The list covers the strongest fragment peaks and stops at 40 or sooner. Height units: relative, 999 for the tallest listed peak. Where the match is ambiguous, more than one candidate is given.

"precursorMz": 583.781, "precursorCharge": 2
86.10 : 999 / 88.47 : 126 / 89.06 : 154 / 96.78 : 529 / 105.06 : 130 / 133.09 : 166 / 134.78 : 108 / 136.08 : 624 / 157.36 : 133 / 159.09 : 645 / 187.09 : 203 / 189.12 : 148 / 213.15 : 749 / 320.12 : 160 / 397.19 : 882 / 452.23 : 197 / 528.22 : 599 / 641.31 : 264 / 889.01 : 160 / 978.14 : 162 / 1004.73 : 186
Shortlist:
1. (-17.03)-QVWMLSSYLG: 0.90
Chemical formula: C55H79N11O15S | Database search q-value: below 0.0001 | Source protein: Metalloregulation DNA-binding stress protein (mrgA, P37960) | Organism: Bacillus subtilis
Peak annotations: 86.10 is Imm-L/I | 136.08 is Imm-Y | 159.09 is Imm-W | 189.12 is y2 | 397.19 is b3 | 528.22 is b4 | 641.31 is b5

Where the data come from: The study's record names Escherichia coli and Bacillus subtilis subsp. subtilis 6051-HGW. Experimental condition: strain: ATCC 6051; material: cells; medium: Bacillus minimal medium with glucose; treatment: glucose-2-13C labeling; dose: 0% 13C2 glucose (natural abundance). enzyme=trypsin. Fragment spectra were generated by HCD and measured on Q Exactive Plus.